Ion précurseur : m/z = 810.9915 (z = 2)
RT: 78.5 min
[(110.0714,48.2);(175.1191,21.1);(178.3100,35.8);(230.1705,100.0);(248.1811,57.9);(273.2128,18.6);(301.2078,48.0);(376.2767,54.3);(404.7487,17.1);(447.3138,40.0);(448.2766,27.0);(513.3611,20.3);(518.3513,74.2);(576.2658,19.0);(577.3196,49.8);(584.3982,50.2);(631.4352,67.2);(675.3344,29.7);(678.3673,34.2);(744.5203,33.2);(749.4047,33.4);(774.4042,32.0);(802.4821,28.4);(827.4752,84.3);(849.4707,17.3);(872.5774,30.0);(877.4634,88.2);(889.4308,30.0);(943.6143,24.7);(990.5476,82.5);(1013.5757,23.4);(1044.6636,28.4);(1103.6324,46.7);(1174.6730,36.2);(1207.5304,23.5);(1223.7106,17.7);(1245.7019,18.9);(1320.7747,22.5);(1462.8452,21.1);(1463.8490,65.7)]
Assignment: (+229.16)-AFETAQIIAAK(+229.16)
Match probability: 99%
Precursor mass error: +2.0 ppm; Bond coverage: 10 of 10; From protein: Phosphoglycerate mutase-like protein 4 (At3g50520, Q9SCS3); Taxon: Arabidopsis thaliana; Order not fixed by the main ion series: none
Assignments:
230.17 → tag ion
273.21 → a1
301.21 → b1
376.28 → y1
447.31 → y2
448.28 → b2
518.35 → y3
577.32 → b3
631.44 → y4
678.37 → b4
744.52 → y5
749.40 → b5
802.48 → prec-NH3++
849.47 → a6
872.58 → y6
877.46 → b6
943.61 → y7
990.55 → b7
1044.66 → y8
1103.63 → b8
1174.67 → b9
1245.70 → b10
1320.77 → y10

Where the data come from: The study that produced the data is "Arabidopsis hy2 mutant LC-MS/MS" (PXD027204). organism=Arabidopsis thaliana. The sample: strain: Col-4; material: seedlings; genotype: wild type; medium: half-strength Murashige and Skoog, 1% sucrose, agar; fraction: 5. enzyme=trypsin. The measurements used Orbitrap Fusion Lumos as the mass spectrometer and HCD for fragmentation.